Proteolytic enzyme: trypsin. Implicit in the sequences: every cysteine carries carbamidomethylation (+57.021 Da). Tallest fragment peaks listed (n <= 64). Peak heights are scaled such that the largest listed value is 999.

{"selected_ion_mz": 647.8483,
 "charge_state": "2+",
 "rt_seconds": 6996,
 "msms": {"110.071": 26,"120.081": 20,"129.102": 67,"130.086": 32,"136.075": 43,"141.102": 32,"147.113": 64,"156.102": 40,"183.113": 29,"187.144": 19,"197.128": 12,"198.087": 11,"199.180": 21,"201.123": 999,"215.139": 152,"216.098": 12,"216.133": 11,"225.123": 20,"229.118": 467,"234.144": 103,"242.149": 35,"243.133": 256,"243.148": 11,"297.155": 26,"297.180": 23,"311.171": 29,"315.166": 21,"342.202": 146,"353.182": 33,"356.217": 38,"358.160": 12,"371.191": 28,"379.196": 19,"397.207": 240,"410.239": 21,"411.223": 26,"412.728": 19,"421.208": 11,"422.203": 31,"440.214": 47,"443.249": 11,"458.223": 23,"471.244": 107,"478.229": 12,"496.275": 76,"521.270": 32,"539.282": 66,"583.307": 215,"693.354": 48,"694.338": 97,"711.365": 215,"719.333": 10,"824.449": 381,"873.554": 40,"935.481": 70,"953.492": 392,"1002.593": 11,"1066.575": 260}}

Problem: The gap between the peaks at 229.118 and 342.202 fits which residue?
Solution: Difference 113.084, in line with leucine or isoleucine (L/I) (residue mass 113.084).

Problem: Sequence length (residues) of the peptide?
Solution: 11 residues in total.

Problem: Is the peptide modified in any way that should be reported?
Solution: No, none to report.

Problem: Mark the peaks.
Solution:
y1+	147.11
y2+	234.14
y3+	397.21
y4+	496.28
y5+	583.31
y6+	711.37
y7+	824.45
y7++	412.73
y8+	953.49
y9+	1066.58
b2+	229.12
b3+	342.20
b4+	471.24
y1-H2O+	129.10
y1-NH3+	130.09
y2-H2O+	216.13
y3-H2O+	379.20
y6-H2O+	693.35
y6-NH3+	694.34
y8-H2O+	935.48
a2+	201.12
a4+	443.25
int(QS-H2O)	198.09
int(IE-CO)	215.14
int(QS)	216.10
int(IE-H2O)	225.12
int(IQ)	242.15
int(IE)	243.13
int(QSV-H2O)	297.16
int(QSV)	315.17
int(EIQ-H2O)	353.18
int(IIE)	356.22
int(EIQ)	371.19
int(EIQS)	458.22
int(QSVY)	478.23
Imm-Y	136.08

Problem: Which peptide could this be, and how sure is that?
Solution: DIIEIQSVYSK
Match confidence: very strong

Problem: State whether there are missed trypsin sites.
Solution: No missed cleavages.

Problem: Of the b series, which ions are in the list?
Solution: b2, b3 and b4.

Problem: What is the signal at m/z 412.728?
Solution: mz=412.728; ion=y7++; description=the last 7 residues (IQSVYSK), charge 2+

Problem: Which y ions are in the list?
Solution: y1, y2, y3, y4, y5, y6, y7, y8 and y9.